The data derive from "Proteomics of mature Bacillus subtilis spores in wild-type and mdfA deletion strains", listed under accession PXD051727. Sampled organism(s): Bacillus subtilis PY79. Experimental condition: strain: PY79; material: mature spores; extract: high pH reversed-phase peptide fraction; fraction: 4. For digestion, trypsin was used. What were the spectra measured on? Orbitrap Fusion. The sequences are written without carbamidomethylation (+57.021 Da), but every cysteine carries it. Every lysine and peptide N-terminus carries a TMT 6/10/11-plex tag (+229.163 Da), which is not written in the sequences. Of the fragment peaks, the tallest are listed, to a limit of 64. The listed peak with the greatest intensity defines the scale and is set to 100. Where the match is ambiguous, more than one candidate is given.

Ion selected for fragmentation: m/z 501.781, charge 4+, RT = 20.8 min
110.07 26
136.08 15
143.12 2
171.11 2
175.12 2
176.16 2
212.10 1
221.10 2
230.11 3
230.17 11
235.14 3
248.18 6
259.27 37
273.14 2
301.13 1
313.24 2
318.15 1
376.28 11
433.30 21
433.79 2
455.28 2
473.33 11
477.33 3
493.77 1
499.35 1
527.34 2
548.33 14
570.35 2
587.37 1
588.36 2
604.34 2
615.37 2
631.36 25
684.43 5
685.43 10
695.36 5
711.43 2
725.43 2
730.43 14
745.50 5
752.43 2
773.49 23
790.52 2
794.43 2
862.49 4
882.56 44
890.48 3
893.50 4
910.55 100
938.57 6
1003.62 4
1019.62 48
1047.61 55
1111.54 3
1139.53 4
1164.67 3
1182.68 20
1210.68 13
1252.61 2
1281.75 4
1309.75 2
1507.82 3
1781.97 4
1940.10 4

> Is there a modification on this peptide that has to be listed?
Yes, the peptide has oxidation on M8.

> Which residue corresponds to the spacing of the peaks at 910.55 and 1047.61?
Gap of 137.06 observed, consistent with residue mass 137.06 for histidine (H).

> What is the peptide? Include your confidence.
KGEHHYVM[+15.9949]DGK (prob. 99%)

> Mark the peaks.
m/z 376.28: y_1
m/z 433.30: y_2
m/z 548.33: y_3
m/z 695.36: y_4
m/z 794.43: y_5
m/z 773.49: b_3
m/z 910.55: b_4
m/z 1047.61: b_5
m/z 1210.68: b_6
m/z 1309.75: b_7
m/z 631.36: y_4-CH4SO
m/z 730.43: y_5-CH4SO
m/z 893.50: y_6-CH4SO
m/z 745.50: a_3
m/z 882.56: a_4
m/z 1019.62: a_5
m/z 1182.68: a_6
m/z 1281.75: a_7
m/z 273.14: int HY-CO
m/z 301.13: int HY
m/z 110.07: imm(H)
m/z 136.08: imm(Y)
m/z 230.17: intact tag

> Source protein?
UPF0053 protein YugS (yugS, O05241), residues 353 to 363.

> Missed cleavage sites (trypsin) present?
1 missed, following K1.

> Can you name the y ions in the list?
y1, y2, y3, y4 and y5.

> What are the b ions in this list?
b3, b4, b5, b6 and b7.